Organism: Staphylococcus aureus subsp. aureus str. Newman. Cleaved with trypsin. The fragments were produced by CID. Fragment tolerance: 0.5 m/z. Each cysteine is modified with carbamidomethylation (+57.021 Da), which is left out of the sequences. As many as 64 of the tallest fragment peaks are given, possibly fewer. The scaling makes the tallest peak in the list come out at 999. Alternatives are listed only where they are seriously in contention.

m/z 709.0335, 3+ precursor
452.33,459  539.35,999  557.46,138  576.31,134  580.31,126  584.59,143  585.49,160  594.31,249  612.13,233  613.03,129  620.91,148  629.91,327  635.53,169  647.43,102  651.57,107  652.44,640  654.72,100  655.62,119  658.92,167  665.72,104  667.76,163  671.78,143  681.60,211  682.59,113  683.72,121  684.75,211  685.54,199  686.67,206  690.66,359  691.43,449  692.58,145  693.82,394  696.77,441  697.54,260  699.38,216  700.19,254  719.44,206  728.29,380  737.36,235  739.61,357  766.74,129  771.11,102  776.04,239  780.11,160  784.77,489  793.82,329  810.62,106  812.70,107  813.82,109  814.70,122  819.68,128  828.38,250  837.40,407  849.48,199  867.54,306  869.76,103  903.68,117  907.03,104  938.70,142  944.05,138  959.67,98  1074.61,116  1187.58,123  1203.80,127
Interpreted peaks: y(4)+ (452.33) | y(5)+ (539.35) | b(11)-H2O++ (585.49) | b(11)++ (594.31) | b(12)++ (629.91) | y(6)+ (652.44) | b(13)++ (693.82) | b(14)++ (737.36) | y(7)+ (739.61) | b(15)++ (793.82) | y(16)++ or b(16)-H2O++ (828.38) | b(16)++ (837.40) | y(8)-H2O+ (849.48) | y(8)+ (867.54) | y(9)+ (938.70) | b(10)+ (1074.61) | b(11)+ (1187.58)
Peptide: AFDK[+8.0142]GTTTEDIAQSISPGLR[+10.0083]
Est. probability: 0.90
Molecular formula: C78[13C]12H147N19[15N]6O33 | Calculated mass: 2124.0818 Da | Precursor error: -1.5 ppm | Share of listed intensity explained: 40% | Bond coverage: 7 of 19 | Protein match: Threonine--tRNA ligase (thrS, A6QHL6) | Location: 15-34 | Species: Staphylococcus aureus | Order not shown by the fragments: A1-D10, P17-R20